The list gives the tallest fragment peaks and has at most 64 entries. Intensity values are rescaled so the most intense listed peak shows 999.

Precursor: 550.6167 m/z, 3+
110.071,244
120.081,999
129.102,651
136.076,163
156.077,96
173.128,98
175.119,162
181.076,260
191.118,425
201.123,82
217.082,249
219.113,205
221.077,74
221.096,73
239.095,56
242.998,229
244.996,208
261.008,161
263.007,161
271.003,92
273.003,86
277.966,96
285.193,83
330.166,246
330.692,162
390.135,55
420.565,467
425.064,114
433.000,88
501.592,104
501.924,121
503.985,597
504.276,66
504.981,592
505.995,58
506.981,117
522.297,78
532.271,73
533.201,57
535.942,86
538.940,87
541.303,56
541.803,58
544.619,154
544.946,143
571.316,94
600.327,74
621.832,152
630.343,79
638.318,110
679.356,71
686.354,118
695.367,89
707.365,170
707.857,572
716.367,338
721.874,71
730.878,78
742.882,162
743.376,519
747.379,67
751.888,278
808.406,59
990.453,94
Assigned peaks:
| m/z | ion |
|---|---|
| 120.081 | imm F |
| 173.128 | int. VT-CO |
| 175.119 | y1 |
| 191.118 | a2 |
| 201.123 | int. VT |
| 217.082 | int. DT |
| 219.113 | b2 |
| 330.166 | int. EVT |
| 330.692 | y5++ |
| 501.592 | y13+++ |
| 501.924 | y13+++ M+1 |
| 504.276 | y4 |
| 544.619 | p-H2O+++ |
| 544.946 | p-NH3+++ |
| 621.832 | y10-NH3++ |
| 630.343 | y10++ |
| 707.365 | y12-H2O++ |
| 707.857 | y12-NH3++ |
| 716.367 | y12++ |
| 742.882 | y13-H2O++ |
| 743.376 | y13-NH3++ |
| 751.888 | y13++ |
| 990.453 | b9 |
Putative IDs:
1. FAGDTNLRDREVTR (prob. 99%)
Mods: none
Theoretical neutral mass: 1648.8281 Da
Mass error: +0.1 ppm
Share of listed intensity explained: 48%
Protein match: Tyrosyl-DNA phosphodiesterase 2 (TDP2, O95551)
Protein positions: 259-272
Organism: Homo sapiens
Residues the ladder does not order: G3-D4, T5-D9, E11-T13

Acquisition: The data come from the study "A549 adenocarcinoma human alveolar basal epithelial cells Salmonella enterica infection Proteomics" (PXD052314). Organisms in this study: Escherichia coli and Homo sapiens. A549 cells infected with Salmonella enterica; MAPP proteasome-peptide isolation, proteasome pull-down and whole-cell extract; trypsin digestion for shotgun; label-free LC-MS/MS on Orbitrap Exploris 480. Sample conditions: strain: A549; material: cells. No protease step here; the peptides were measured undigested. How were the spectra acquired? On Orbitrap Exploris 480, using HCD.